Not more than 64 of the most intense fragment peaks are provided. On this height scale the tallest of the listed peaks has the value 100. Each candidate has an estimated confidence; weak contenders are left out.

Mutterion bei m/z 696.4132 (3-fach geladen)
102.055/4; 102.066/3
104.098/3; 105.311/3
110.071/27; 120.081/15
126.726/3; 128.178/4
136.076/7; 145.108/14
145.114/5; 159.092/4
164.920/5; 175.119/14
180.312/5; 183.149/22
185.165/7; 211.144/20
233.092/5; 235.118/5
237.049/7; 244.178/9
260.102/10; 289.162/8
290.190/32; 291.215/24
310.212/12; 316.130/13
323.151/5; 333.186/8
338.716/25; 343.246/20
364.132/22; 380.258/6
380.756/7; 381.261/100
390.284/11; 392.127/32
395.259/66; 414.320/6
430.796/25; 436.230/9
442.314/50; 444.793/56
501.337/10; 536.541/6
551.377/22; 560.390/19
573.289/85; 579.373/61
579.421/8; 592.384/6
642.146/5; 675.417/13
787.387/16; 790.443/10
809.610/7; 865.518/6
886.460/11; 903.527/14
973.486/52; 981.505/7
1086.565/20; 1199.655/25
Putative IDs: {"[iTRAQ4plex]-VVVHPLVLLSVVDHFNR": 0.99}
PTMs: an iTRAQ 4-plex tag on the N-terminus
Calculated mass: 2086.2173 Da
Precursor error: +0.2 ppm
Cleavages seen: 15 of 16
Observed mass: 2086.218 Da
Fragment assignments: 110.071: immonium H; 120.081: immonium F; 145.108: intact tag; 175.119: y1; 183.149: internal PL-CO; 211.144: internal PL; 235.118: internal HP; 244.178: b1; 289.162: y2; 290.190: b4^2; 310.212: internal PLV; 338.716: b5^2; 343.246: b2; 395.259: b6^2; 414.320: a3; 436.230: y3; 442.314: b3; 444.793: b7^2; 501.337: b8^2; 551.377: a4; 573.289: y4; 579.373: b4; 592.384: b10-H2O^2; 787.387: y6; 886.460: y7; 973.486: y8; 1086.565: y9; 1199.655: y10

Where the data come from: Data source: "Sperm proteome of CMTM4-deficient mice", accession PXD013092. The biological source of the sample is Mus musculus. Sample details: material: sperm; itraq mix: Cmtm4 knockout and wild type. Enzyme used for proteolysis: trypsin. Instrument | Q Exactive.